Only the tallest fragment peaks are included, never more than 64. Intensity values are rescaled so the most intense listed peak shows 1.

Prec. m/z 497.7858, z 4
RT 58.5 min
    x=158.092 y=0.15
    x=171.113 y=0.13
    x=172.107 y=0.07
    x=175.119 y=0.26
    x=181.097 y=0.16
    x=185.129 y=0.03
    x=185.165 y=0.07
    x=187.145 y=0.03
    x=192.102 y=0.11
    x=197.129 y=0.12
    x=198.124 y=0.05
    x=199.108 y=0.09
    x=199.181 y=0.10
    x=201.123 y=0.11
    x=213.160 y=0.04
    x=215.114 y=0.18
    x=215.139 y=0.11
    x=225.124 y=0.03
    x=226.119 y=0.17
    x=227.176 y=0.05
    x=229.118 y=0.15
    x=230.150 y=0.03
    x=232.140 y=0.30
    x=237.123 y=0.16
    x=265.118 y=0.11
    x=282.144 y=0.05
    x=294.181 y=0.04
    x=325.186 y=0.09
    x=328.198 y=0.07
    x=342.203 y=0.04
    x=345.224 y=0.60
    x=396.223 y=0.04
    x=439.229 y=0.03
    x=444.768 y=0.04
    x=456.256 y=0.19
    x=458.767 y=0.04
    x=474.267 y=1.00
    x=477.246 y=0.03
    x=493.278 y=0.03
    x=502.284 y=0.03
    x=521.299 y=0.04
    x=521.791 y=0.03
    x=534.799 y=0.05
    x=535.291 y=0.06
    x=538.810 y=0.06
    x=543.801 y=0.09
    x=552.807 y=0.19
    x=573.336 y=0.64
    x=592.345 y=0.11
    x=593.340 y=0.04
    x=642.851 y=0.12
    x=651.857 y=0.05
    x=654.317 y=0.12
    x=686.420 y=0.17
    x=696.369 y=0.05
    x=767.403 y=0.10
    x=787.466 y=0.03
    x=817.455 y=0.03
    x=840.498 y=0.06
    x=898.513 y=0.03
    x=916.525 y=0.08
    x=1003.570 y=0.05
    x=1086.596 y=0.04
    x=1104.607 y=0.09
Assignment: YTKKAPQVSTPTLVEIGR
Estimated confidence: 0.99
Modifications: none
Calculated mass: 1987.1102 Da
Error: +1.9 ppm
Explained intensity: 82%
Backbone bonds with an ion: 13 of 17
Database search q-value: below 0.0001
From protein: Albumin (ALB, P35747)
Residues: 434-451
Interpreted peaks:
158.092  y(1)-NH3
171.113  internal IG
175.119  y(1)
181.097  internal TP-H2O
185.165  internal LV-CO
187.145  internal TL-CO
197.129  internal TL-H2O
198.124  internal PQ-CO
199.108  internal TP
201.123  internal VE-CO
213.160  internal LV
215.114  y(2)-NH3
215.139  internal TL
226.119  internal PQ
229.118  internal VE
230.150  internal TK
232.140  y(2)
237.123  a(2)
265.118  b(2)
325.186  internal PQV
328.198  y(3)-NH3
342.203  internal LVE
345.224  y(3)
396.223  internal APQV
456.256  y(4)-H2O
458.767  b(8)²⁺
474.267  y(4)
502.284  b(9)²⁺
543.801  b(10)-H2O²⁺
552.807  b(10)²⁺
573.336  y(5)
592.345  b(5)
642.851  b(12)-H2O²⁺
651.857  b(12)²⁺
686.420  y(6)
787.466  y(7)
817.455  b(7)
898.513  b(8)-H2O
916.525  b(8)
1086.596  b(10)-H2O
1104.607  b(10)

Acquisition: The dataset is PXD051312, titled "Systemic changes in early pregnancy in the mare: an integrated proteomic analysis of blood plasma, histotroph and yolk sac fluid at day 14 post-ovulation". Taxonomy: Equus caballus. Digestion of the proteins employed trypsin. Fragmentation used: HCD.